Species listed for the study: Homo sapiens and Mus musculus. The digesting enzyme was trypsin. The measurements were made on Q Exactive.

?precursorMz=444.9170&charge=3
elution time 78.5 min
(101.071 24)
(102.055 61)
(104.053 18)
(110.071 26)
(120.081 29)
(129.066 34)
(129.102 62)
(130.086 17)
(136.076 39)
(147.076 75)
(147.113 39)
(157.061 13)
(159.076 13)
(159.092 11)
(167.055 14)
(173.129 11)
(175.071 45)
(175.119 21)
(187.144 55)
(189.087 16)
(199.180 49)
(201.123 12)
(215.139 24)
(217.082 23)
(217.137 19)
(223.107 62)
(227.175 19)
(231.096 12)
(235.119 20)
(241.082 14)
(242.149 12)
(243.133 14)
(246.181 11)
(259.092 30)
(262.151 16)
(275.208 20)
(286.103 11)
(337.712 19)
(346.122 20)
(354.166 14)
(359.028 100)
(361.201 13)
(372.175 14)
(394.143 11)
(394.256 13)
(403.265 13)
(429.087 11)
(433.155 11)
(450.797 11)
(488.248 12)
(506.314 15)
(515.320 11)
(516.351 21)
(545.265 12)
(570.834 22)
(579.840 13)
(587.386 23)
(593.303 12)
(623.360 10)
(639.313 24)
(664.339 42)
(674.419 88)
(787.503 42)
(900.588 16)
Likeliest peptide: SSEELLSALQKK
Probability correct: 99%
Close rivals: none close
Mods: none
Chemical formula: C57H101N15O21
Cleavages seen: 11 of 11
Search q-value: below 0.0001
Protein: Unconventional myosin-VI (MYO6, Q9UM54)
Position in protein: 905-916
Organism: Homo sapiens
Observed mass: 1331.729 Da
Stretches of unproven order: none
Peak annotations: Imm-Q 101.071; Imm-E 102.055; y1-H2O 129.102; y1-NH3 130.086; a2 147.076; y1 147.113; b2-H2O 157.061; b2 175.071; y2 275.208; b3-H2O 286.103; y6++ 337.712; int(SEE) 346.122; int(EEL-H2O) 354.166; int(EEL) 372.175; y7++ 394.256; y3 403.265; b4 433.155; y8++ 450.797; y9-H2O++ 506.314; y9++ 515.320; y4 516.351; y10-H2O++ 570.834; y10++ 579.840; y5 587.386; y11++ 623.360; y6 674.419; y7 787.503; y8 900.588